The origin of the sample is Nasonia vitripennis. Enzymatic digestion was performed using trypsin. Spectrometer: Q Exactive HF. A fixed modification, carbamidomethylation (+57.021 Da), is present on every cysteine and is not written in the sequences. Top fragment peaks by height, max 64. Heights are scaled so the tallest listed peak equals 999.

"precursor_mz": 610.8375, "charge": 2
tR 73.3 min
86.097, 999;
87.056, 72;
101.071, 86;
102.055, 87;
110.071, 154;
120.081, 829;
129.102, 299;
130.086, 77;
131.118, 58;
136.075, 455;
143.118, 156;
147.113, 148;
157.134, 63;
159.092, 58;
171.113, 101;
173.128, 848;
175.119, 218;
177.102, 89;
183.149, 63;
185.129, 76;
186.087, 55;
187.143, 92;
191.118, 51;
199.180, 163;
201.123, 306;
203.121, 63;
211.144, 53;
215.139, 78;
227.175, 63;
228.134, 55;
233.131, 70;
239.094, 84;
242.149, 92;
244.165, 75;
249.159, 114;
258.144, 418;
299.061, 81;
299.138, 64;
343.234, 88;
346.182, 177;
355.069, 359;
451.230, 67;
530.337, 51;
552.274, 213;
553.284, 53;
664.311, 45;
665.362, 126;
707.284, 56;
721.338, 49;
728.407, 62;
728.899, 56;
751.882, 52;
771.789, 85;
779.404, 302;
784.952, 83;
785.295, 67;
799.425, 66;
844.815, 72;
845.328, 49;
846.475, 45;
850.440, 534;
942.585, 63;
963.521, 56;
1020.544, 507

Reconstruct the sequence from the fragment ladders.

The 2+ precursor ion, m/z 610.8375, has neutral mass 1219.660 Da.

y ions, from the C-terminus, starting at water plus a proton (19.018):
y1 175.119: +156.101 = R
y3 451.230: +276.111 = a gap, perhaps E + F
y4 552.274: +101.044 = T
y5 665.362: +113.088 = L/I
y6 779.404: +114.042 = N
y7 850.440: +71.036 = A
y8 963.521: +113.081 = L/I
y9 1020.544: +57.023 = G
Step from the final y ion to the whole peptide (MH+): 200.12 = a gap, perhaps L/I + S, or T + V

Starting from a proton (1.007), the b series reads from the N-terminus:
b2 201.123: +200.116 = a gap, perhaps L/I + S, or T + V
b3 258.144: +57.021 = G

That gives <gap 200.116>GLANLT<gap 276.111>R; these steps do not settle the rest. Read L as L or I.

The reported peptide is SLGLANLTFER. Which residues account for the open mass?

Gap 200.116 -> SL (200.116)
Gap 276.111 -> FE (276.111)
The peptide's calculated mass is 1219.656 Da.

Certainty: 0.99
Peak annotations: 86.10 = Imm-L/I, 87.06 = Imm-N, 102.06 = Imm-E, 120.08 = Imm-F, 143.12 = internal LG-CO, 157.13 = internal LA-CO, 171.11 = internal LG, 173.13 = a2, 175.12 = y1, 185.13 = internal LA, 186.09 = internal AN, 187.14 = internal LT-CO, 201.12 = b2, 215.14 = internal LT, 228.13 = internal NL, 242.15 = internal GLA, 258.14 = b3, 451.23 = y3, 552.27 = y4, 665.36 = y5, 779.40 = y6, 850.44 = y7, 963.52 = y8, 1020.54 = y9